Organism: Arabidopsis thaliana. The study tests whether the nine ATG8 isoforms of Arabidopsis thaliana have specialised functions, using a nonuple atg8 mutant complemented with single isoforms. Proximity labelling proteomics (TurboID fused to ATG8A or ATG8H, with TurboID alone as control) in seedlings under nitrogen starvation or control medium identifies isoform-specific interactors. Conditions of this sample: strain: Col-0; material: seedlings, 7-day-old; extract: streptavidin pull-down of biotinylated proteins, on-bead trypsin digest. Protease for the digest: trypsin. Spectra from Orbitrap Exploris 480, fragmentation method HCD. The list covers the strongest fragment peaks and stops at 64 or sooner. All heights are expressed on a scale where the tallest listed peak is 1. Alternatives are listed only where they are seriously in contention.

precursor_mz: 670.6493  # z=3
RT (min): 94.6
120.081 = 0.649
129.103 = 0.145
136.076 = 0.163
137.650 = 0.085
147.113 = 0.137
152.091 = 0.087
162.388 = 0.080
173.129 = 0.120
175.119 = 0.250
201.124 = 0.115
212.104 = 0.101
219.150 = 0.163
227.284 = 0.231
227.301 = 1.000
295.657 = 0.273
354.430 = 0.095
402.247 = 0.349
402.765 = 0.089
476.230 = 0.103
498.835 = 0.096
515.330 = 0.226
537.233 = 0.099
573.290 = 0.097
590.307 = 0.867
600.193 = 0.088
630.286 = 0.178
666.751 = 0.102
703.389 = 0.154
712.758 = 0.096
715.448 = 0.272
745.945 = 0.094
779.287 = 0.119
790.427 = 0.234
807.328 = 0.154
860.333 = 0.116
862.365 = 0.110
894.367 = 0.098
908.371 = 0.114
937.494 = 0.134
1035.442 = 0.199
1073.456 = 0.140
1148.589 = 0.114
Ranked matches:
#1 VFC(mmts)VHTEPNFSLPW(kyn)QR, uncertain
Neutral mass: 2008.926 Da
Assigned peaks:
| m/z | ion |
|---|---|
| 590.307 | y4 |
| 120.081 | immonium F |
| 295.657 | y4^2 |
| 175.119 | y1 |
| 790.427 | y6 |
| 219.150 | a2 |
| 703.389 | y5 |
| 1073.456 | b9 |
| 937.494 | y7 |
| 173.129 | int SL-CO |
| 201.124 | int SL |
| 1148.589 | y9 |
| 862.365 | b7 |
| 476.230 | y3-NH3 |
| 212.104 | int PN |
| 537.233 | b9^2 |
| 152.091 | y2^2 |